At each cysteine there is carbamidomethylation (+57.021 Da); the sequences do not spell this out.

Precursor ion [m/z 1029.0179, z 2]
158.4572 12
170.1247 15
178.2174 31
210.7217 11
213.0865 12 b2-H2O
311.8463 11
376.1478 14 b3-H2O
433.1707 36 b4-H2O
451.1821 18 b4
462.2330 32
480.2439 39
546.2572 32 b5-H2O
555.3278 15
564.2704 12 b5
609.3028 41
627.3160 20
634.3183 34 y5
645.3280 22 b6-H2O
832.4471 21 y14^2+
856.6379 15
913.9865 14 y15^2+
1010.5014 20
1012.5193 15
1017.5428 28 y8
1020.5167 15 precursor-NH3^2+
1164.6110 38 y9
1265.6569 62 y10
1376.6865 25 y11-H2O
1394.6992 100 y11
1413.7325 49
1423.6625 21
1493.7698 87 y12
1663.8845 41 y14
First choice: ETYGLVETFNLRPNEFK (0.99)
Modifications: none; Chemical formula: C94H141N23O29; Calculated monoisotopic mass: 2056.0266 Da; Error: -2.6 ppm; Intensity explained: 64%; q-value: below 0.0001; Protein match: ATP synthase mitochondrial F1 complex assembly factor 1 (ATPAF1, Q5TC12); Location: 286-302; Order not shown by the fragments: E1-T2, N10-R12, P13-K17

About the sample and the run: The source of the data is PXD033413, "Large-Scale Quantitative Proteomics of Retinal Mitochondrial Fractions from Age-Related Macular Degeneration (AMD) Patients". This one is from Homo sapiens. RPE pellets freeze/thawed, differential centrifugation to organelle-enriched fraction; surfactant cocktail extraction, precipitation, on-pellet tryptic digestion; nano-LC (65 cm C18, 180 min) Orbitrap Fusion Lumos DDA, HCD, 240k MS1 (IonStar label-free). Sample conditions: material: retinal pigment epithelium, organelle-enriched fraction; clinical group: no AMD (Minnesota Grading System stage 1). Proteolytic enzyme: trypsin. The peptides were measured on Orbitrap Fusion Lumos.